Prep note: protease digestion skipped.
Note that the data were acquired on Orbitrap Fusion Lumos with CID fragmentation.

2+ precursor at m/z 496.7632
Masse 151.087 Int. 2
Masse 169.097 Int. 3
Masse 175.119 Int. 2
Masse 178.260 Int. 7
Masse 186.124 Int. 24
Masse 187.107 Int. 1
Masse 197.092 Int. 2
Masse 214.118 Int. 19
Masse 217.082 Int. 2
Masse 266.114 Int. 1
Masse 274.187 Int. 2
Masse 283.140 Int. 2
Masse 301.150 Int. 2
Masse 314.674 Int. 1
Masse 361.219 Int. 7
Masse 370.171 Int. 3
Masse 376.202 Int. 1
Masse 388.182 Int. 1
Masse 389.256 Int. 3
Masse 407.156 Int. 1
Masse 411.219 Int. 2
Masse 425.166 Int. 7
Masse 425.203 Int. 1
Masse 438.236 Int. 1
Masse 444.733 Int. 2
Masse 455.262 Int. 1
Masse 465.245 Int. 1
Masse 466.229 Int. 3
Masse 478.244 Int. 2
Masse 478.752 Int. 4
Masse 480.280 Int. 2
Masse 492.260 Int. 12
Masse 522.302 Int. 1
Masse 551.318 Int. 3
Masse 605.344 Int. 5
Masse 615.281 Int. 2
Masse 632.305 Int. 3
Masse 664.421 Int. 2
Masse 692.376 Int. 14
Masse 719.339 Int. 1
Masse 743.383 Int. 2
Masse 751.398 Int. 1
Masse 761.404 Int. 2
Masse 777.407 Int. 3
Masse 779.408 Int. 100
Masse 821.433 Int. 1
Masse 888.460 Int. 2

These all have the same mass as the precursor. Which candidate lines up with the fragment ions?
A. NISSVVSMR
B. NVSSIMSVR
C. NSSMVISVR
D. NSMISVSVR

B

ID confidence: firm
Fragment matches:
169.097	VS-18 internal
175.119	y1
186.124	a2
187.107	VS internal
197.092	b2-17
214.118	b2
274.187	y2
283.140	b3-18
301.150	b3
361.219	y3
370.171	b4-18
388.182	b4
492.260	y4
605.344	y5
615.281	b6-17
632.305	b6
692.376	y6
719.339	b7
761.404	y7-18
779.408	y7